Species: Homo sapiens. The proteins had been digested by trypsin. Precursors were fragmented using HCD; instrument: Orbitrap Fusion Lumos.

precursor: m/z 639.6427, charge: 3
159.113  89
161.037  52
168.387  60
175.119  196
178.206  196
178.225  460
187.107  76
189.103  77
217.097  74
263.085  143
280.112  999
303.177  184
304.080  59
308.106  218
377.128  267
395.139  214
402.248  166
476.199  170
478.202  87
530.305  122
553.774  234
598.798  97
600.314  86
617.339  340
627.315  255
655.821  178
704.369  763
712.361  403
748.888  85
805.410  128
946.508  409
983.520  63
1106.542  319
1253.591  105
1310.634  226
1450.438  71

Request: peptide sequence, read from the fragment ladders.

The neutral mass is 1915.906 Da for the 3+ precursor at m/z 639.6427.

y series (read from the C-terminus; start 19.018, water plus a proton):
y1 175.119: +156.101 = R
y2 303.177: +128.058 = Q
y3 402.248: +99.071 = V
y4 530.305: +128.057 = Q
y5 617.339: +87.034 = S
y6 704.369: +87.030 = S
y(n) 946.508: +242.139 = a gap that fits E + L/I, or K + N (order open)
y(n) 1106.542: +160.034 = C(+57.02)
y(n) 1253.591: +147.049 = F
Taking the last y ion from MH+ leaves 663.32 = an unread stretch

b series, N-terminal end first, starting from the mass of a proton (1.007):
b2 308.106: +307.099 = a gap that fits C(+57.02) + F (order open)
b3 395.139: +87.033 = S

From b 395.139, y 1253.591 and the neutral mass: 269.19 = a gap that fits L/I + R (order open)

So far the sequence reads [307.099]S[269.19]FC[Carbamidomethyl][242.139]SSQVQR, with masses in place of the unread parts.

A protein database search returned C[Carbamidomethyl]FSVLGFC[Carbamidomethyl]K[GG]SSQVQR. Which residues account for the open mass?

307.099: C[Carbamidomethyl]F, 307.099 by calculation
269.19: VLG, 269.174 by calculation
242.139: K[GG], 242.138 by calculation
Calculated mass 1915.903 Da; observed 1915.906 Da.

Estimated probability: 0.99
Matched peaks: y1 at 175.12, y2 at 303.18, y3 at 402.25, y4 at 530.31, y5 at 617.34, y6 at 704.37, y7 at 946.51, y8 at 1106.54, y8(2+) at 553.77, y9 at 1253.59, y9(2+) at 627.32, y10 at 1310.63, y10(2+) at 655.82, y11(2+) at 712.36, y13(2+) at 805.41, b2 at 308.11, b3 at 395.14, y5-NH3 at 600.31, b3-H2O at 377.13, b4-H2O at 476.20, a2 at 280.11, SV-CO internal at 159.11, SV internal at 187.11